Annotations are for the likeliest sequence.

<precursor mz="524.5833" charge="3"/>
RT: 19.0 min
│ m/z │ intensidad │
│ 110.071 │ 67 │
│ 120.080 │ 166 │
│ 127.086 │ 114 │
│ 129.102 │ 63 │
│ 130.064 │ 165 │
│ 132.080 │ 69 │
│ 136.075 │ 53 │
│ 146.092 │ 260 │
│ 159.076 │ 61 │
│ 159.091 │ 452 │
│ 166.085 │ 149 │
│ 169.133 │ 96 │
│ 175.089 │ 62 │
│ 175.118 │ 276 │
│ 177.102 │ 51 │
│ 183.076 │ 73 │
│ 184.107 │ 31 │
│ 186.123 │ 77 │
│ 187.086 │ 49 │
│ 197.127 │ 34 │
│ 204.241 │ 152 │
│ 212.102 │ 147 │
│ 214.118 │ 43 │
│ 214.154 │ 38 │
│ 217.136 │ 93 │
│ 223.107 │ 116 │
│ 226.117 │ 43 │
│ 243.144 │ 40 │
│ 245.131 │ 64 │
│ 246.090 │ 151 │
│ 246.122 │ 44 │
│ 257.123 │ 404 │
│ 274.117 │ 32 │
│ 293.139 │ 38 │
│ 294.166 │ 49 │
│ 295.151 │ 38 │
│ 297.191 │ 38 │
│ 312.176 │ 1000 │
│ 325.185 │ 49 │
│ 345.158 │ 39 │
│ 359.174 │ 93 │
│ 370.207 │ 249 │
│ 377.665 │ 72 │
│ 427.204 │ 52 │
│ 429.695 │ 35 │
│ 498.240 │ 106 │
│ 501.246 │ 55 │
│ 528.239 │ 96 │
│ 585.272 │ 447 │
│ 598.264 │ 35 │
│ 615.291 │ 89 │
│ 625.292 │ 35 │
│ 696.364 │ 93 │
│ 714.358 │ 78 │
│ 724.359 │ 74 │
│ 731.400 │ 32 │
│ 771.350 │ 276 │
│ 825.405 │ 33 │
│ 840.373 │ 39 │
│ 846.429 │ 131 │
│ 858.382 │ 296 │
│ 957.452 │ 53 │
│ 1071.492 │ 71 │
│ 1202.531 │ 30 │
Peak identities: y1 (175.118), y2 (312.176), y3 (427.204), y4 (498.240), y5 (585.272), y5 2+ (293.139), y6 (771.350), y7 (858.382), y7 2+ (429.695), y8 (957.452), y9 (1071.492), y10 (1202.531), b2 (257.123), b3 (370.207), b4 (501.246), b5 (615.291), b6 (714.358), y2-H2O (294.166), y2-NH3 (295.151), y6-NH3 2+ (377.665), y7-H2O (840.373), b5-NH3 (598.264), int SA (159.076), int NV-CO (186.123), int NV (214.118), int IM-CO (217.136), int IM (245.131), int MN (246.090), int SW-CO (246.122), int SW (274.117), int MNV (345.158), int IMN (359.174), Imm-H (110.071), Imm-W (159.091)
Putative peptide: [+57.0215]-AQIMNVSWSADHR (confidence 75%); alternatively none of these (confidence 25%)
Precursor neutral mass: 1570.728 Da

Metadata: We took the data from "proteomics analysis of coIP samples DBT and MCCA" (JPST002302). The sample originates from Mus musculus. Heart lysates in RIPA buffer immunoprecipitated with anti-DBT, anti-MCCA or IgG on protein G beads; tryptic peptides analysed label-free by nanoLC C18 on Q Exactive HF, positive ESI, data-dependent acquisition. The sample: genotype: wild type; treatment: anti-DBT antibody pull-down. Cleavage enzyme: trypsin. The experiment used HCD for fragmentation.